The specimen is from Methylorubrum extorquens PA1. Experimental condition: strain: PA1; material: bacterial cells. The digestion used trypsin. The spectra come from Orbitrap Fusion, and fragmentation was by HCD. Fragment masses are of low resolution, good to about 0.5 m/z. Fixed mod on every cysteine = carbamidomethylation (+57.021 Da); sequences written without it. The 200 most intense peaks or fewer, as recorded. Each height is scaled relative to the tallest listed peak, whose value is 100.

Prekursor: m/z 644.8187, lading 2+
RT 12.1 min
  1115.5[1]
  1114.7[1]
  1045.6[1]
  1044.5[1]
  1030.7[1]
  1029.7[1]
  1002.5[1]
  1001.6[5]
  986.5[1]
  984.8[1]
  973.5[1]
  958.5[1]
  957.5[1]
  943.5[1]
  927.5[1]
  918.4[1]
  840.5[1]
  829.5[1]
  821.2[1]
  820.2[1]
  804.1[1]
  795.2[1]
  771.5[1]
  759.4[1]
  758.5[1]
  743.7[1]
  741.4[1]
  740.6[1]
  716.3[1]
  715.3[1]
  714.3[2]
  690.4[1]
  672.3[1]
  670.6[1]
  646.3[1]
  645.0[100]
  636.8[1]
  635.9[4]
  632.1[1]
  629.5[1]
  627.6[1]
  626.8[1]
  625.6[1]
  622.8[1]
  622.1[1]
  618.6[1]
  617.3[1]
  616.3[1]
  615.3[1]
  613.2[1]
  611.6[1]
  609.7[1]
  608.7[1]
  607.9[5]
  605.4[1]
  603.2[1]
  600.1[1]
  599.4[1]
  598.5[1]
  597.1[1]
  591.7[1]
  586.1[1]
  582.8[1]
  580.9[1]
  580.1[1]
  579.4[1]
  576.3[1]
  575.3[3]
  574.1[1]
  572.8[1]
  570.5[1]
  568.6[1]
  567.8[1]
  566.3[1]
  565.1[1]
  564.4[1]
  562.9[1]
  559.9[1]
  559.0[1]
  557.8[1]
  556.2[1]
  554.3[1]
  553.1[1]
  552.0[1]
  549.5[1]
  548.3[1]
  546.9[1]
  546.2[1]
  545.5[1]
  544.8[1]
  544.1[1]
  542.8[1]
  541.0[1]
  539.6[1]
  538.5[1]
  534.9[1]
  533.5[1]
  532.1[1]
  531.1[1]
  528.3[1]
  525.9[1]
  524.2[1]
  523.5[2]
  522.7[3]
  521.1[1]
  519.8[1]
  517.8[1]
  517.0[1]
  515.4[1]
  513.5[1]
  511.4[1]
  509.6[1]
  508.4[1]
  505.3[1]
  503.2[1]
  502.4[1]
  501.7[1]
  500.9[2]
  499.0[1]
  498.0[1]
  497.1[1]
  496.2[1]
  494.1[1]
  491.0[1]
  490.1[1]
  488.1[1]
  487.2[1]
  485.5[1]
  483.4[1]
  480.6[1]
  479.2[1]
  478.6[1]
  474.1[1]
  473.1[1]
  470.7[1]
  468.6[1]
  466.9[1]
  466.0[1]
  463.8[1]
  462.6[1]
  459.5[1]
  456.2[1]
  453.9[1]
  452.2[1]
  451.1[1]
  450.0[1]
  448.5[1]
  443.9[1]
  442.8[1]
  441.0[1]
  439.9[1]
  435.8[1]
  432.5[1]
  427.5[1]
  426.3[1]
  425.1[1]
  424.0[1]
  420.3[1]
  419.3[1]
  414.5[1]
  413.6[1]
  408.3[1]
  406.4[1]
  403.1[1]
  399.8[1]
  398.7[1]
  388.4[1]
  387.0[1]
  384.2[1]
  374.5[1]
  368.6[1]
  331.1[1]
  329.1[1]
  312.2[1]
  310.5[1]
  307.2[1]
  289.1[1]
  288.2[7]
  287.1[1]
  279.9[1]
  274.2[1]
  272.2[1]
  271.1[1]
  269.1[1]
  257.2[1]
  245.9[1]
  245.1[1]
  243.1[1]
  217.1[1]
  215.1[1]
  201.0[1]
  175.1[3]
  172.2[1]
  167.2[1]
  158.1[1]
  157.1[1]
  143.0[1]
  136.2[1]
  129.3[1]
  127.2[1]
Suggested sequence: MITGQEKPDGGR
Match confidence: 99%
Molecular formula: C52H89N17O19S; Theoretical neutral mass: 1287.6241 Da; Precursor error: -1.0 ppm; Share of listed intensity explained: 8%; Protein match: Energy-dependent translational throttle protein EttA (ettA, A0A1S1P0Y7); Organism: Methylorubrum extorquens; Stretches of unproven order: G4-Q5, E6-D9
Annotation: 157.1 -> y1-H2O, 158.1 -> y1-NH3, 175.1 -> y1, 215.1 -> y2-NH3, 217.1 -> a2, 245.1 -> b2, 271.1 -> y3-H2O, 289.1 -> y3, 522.7 -> y10 2+, 531.1 -> b5, 579.4 -> y11 2+, 635.9 -> prec-H2O 2+, 758.5 -> y7, 759.4 -> y7 M+1, 943.5 -> y9, 1044.5 -> y10, 1045.6 -> y10 M+1